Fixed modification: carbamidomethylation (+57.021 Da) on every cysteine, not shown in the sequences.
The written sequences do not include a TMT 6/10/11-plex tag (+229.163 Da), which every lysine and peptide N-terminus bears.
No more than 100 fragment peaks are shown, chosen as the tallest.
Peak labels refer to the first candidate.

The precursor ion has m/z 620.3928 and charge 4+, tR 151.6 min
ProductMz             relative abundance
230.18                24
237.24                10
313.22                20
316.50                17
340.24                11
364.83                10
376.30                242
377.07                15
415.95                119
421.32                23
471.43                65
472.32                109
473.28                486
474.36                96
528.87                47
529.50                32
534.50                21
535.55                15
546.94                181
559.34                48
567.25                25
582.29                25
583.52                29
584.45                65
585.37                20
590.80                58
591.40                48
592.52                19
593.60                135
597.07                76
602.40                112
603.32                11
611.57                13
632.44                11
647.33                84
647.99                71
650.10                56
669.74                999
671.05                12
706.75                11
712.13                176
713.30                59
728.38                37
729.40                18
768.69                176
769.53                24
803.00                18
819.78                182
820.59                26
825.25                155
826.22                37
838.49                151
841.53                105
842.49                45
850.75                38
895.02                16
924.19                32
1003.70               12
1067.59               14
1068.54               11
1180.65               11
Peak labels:
mz,ion
669.74,b13^3+ or y13^3+
473.28,y2
376.30,y1
819.78,y10^2+
546.94,y10^3+
712.13,b10^2+
768.69,b11^2+
825.25,b12^2+
593.60,y6^2+
415.95,y3^2+
472.32,y4^2+
841.53,b5
474.36,y2 isotope
647.33,b9^2+
471.43,b2
590.80,b8^2+
650.10,y7^2+
528.87,y5^2+
842.49,b5 isotope
728.38,b4
534.50,b7^2+
729.40,b4 isotope
1067.59,b7
1068.54,b7 isotope
Top hit: LQEQLPELLEIIKPK
ID confidence: 99%
PTMs: only the fixed ones; Precursor error: -0.8 ppm; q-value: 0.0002; Protein match: Conserved oligomeric Golgi complex subunit 2 (COG2, Q14746); Protein positions: 523-537; Precursor neutral mass: 2477.542 Da

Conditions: Sampled organism(s): Homo sapiens. Experimental condition: fraction: 2. Digested with trypsin. Instrument and fragmentation method: Orbitrap Fusion Lumos, CID. Fragment masses are of low resolution, good to about 0.5 m/z.